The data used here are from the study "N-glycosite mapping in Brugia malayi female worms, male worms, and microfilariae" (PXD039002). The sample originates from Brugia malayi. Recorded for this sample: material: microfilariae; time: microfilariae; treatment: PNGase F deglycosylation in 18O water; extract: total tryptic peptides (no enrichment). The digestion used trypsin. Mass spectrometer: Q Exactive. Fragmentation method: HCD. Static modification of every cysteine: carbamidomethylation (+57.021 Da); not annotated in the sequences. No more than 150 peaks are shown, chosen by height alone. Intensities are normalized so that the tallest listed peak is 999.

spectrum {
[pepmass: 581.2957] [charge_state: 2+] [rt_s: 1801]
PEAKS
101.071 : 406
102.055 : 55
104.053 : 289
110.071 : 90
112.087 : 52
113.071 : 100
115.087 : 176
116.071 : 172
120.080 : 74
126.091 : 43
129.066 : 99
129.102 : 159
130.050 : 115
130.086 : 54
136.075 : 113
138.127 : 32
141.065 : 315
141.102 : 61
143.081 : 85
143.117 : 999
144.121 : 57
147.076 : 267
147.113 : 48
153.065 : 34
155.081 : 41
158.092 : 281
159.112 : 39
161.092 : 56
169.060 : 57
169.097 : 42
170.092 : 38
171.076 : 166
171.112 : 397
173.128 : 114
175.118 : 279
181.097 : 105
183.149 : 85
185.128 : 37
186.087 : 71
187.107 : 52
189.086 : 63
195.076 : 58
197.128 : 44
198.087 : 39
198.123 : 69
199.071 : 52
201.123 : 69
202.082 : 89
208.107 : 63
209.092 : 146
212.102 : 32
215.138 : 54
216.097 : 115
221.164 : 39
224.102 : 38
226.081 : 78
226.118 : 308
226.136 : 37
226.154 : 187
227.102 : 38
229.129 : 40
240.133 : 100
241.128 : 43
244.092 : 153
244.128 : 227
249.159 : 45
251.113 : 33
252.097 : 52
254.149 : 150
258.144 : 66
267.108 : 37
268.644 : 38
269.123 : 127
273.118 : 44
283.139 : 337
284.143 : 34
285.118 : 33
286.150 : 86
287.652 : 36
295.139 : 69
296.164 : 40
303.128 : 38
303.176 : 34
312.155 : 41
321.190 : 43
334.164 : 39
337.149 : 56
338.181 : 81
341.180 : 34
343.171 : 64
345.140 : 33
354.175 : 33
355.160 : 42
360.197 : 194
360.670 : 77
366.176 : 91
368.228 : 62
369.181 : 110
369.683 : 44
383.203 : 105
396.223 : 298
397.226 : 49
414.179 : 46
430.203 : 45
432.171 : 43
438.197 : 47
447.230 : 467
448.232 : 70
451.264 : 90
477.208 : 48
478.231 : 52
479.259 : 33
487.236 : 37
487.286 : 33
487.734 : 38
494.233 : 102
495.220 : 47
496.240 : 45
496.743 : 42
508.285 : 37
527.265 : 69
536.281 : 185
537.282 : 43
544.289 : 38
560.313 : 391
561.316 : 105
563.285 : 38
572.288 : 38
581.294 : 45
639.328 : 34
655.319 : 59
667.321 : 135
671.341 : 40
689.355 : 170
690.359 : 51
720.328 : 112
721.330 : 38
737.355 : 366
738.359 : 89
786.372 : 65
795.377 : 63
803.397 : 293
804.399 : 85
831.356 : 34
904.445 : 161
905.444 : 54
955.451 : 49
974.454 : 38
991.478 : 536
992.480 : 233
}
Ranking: {"AVSTNELSGGAR": "99%"}
Formula: C46H80N16O19 | Error: -1.5 ppm | Bond coverage: 9 of 11 | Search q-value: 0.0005 | Measured neutral mass: 1160.577 Da | Order not fixed by the main ion series: A1-V2, G10-A11
Annotated peaks: 175.118 (y1); 303.176 (y3); 360.197 (y4); 447.230 (y5); 560.313 (y6); 689.355 (y7); 803.397 (y8); 904.445 (y9); 991.478 (y10); 496.240 (y10++); 171.112 (b2); 258.144 (b3); 158.092 (y1-NH3); 229.129 (y2-NH3); 286.150 (y3-NH3); 343.171 (y4-NH3); 430.203 (y5-NH3); 671.341 (y7-H2O); 786.372 (y8-NH3); 974.454 (y10-NH3); 487.236 (y10-H2O++); 240.133 (b3-H2O); 341.180 (b4-H2O); 143.117 (a2); 572.288 (precursor-H2O++); 581.294 (precursor++); 186.087 (GGA internal); 202.082 (SGG internal); 273.118 (SGGA internal); 285.118 (STN-H2O internal); 303.128 (STN internal); 345.140 (TNE internal); 432.171 (STNE internal); 102.055 (imm. E); 112.087 (imm. R-NH3); 144.121 (a2 M+1); 448.232 (y5 M+1); 487.734 (y10-H2O++ M+1); 496.743 (y10++ M+1); 561.316 (y6 M+1); 690.359 (y7 M+1); 804.399 (y8 M+1); 905.444 (y9 M+1); 992.480 (y10 M+1)